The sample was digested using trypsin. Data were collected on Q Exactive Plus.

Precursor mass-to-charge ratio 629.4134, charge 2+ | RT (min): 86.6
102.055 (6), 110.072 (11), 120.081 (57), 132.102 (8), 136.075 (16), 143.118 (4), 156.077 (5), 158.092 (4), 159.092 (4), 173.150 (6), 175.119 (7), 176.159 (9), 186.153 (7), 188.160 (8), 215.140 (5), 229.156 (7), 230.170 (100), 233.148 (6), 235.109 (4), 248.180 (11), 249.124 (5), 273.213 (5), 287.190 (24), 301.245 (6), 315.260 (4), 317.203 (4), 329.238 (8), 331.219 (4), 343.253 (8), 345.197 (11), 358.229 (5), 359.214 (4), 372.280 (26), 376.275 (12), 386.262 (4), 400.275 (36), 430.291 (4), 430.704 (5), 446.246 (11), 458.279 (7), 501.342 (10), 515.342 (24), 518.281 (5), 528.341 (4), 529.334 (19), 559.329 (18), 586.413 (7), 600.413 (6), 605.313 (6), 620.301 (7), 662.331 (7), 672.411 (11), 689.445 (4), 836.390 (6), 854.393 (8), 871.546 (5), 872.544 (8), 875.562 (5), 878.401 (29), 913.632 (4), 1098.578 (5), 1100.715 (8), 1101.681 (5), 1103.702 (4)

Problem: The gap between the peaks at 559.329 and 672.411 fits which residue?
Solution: The distance between the peaks is 113.082, which fits the residue mass of leucine or isoleucine (L/I), 113.084.

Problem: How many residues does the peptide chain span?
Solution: Number of residues: 7.

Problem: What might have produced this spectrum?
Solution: [+229.1629]-DTIIK[+229.1629]PL [very high]

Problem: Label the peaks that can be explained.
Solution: y1+ 132.102; y2+ 229.156; cleaved tag 230.170; a1+ 317.203; b1+ 345.197; b2+ 446.246; b5++ 515.342; b3+ 559.329; y3+ 586.413; b4+ 672.411; y6+ 913.632

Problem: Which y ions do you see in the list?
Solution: y1, y2, y3 and y6.

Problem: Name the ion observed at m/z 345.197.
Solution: The peak at m/z 345.197 is the ion b1+, which here means the first residue (D), charge 1+.

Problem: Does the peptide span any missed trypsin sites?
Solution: Zero.

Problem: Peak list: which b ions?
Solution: b1, b2, b3, b4 and b5.